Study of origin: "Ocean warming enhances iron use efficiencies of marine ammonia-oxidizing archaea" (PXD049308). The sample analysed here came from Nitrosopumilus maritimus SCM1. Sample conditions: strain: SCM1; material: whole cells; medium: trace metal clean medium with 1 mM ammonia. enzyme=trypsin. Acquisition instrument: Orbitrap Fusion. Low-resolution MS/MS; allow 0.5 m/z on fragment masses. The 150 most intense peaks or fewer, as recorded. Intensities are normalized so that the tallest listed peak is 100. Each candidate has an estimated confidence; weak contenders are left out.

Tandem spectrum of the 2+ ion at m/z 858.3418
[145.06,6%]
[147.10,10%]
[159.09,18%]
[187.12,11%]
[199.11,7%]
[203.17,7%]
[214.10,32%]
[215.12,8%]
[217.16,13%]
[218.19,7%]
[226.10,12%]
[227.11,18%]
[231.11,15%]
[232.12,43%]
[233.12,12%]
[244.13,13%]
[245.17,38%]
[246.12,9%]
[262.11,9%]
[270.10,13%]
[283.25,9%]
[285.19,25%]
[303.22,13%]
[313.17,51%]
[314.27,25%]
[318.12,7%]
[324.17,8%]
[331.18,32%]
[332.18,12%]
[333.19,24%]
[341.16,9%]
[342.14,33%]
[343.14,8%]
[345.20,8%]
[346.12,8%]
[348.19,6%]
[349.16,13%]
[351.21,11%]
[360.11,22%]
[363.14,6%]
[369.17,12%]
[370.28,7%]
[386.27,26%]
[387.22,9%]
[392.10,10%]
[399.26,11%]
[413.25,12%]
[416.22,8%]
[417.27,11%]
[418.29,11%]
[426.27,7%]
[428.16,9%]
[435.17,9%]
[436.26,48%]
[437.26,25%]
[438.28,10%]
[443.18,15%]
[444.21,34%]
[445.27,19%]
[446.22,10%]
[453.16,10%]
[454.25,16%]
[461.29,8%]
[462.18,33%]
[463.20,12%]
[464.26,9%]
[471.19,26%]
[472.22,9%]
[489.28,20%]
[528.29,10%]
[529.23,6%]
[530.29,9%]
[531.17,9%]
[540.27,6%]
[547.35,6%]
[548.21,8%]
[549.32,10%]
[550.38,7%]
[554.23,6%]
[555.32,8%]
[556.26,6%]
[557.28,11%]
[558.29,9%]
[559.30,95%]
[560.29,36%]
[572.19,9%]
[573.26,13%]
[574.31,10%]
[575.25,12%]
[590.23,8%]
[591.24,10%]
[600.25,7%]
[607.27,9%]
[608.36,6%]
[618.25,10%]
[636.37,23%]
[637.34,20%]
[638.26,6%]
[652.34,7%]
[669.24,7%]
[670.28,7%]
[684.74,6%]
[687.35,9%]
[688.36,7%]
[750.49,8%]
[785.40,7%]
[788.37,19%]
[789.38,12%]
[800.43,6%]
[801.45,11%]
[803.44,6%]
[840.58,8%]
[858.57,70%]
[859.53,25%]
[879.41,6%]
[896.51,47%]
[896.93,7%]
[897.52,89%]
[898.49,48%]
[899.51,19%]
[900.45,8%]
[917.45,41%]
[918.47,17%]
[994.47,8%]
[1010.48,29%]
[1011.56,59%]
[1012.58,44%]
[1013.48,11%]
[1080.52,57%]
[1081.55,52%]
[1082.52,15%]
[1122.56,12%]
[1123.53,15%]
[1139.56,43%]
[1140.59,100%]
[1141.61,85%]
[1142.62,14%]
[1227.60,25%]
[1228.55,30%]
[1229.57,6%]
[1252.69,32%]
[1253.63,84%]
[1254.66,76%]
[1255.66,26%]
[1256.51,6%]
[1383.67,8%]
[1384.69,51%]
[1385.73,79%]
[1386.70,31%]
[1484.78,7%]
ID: EDDEFYENDPEWK
Estimated probability: 99%
Also possible: -
Modified residues: none
Chemical formula: C76H98N16O30
Calculated mass: 1714.6635 Da
Precursor error: +3.2 ppm
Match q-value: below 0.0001
From protein: Uncharacterized protein (Nmar_0377, A9A574)
Taxon: Nitrosopumilus maritimus
Observed mass: 1714.669 Da
Order not fixed by the main ion series: E1-D2, N8-D9
Peaks accounted for: 559.30 [y4], 1080.52 [y8], 917.45 [y7], 245.17 [b2], 560.29 [y4 13C], 342.14 [b3-H2O], 462.18 [y3], 471.19 [b4-H2O], 1227.60 [y9], 333.19 [y2], 636.37 [b5], 360.11 [b3], 489.28 [b4], 788.37 [y6], 227.11 [b2-H2O], 159.09 [W immonium], 918.47 [y7 13C], 217.16 [a2], 789.38 [y6 13C], 463.20 [y3 13C], 147.10 [y1], 618.25 [b5-H2O], 472.22 [b4-H2O 13C], 1383.67 [b11], 461.29 [a4]